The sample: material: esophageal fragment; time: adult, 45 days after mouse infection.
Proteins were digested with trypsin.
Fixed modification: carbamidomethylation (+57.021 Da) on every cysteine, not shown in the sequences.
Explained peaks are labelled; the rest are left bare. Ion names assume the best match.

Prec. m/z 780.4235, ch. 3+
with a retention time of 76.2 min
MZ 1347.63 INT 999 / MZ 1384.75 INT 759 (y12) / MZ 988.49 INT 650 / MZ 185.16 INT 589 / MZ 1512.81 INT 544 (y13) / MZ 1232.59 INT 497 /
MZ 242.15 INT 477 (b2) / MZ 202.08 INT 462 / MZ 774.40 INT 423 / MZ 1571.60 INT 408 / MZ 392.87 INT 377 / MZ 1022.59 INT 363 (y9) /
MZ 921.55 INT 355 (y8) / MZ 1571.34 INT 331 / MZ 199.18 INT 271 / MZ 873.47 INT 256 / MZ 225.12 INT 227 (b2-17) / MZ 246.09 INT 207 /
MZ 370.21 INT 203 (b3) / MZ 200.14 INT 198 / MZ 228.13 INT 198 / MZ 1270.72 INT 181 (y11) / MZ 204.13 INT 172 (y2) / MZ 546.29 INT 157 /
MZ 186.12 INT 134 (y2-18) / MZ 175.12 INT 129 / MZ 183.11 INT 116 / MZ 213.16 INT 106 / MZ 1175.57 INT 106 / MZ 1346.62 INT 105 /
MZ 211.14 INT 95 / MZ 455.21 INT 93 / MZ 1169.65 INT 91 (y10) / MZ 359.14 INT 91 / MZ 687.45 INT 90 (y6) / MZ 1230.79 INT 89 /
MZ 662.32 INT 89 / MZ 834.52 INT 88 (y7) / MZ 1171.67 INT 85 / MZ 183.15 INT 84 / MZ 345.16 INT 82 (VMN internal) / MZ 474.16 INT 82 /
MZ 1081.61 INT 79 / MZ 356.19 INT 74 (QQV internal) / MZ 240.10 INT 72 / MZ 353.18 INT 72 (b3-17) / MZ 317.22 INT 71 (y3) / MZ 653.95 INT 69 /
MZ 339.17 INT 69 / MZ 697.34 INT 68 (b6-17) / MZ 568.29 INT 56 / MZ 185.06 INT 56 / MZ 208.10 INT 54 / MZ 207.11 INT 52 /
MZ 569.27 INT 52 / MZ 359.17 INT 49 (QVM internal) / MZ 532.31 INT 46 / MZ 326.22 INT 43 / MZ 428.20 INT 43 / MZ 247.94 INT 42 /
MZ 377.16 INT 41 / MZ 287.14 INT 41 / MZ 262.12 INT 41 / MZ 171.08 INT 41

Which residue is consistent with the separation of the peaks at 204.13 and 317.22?
The gap is 113.09, which matches leucine or isoleucine (L/I), residue mass 113.08.

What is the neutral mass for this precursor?
2338.249 Da, which is the difference m/z − 1.00728 multiplied by 3.

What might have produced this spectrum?
LQQVMNIQNTFTSFTRLLGK
Reliability: 99%

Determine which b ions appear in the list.
b2 and b3.

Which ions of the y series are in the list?
y2, y3, y6, y7, y8, y9, y10, y11, y12 and y13.

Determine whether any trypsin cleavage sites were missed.
1 (after R16).

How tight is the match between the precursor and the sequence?
The theoretical m/z is 780.4229, which gives an error of +0.8 ppm.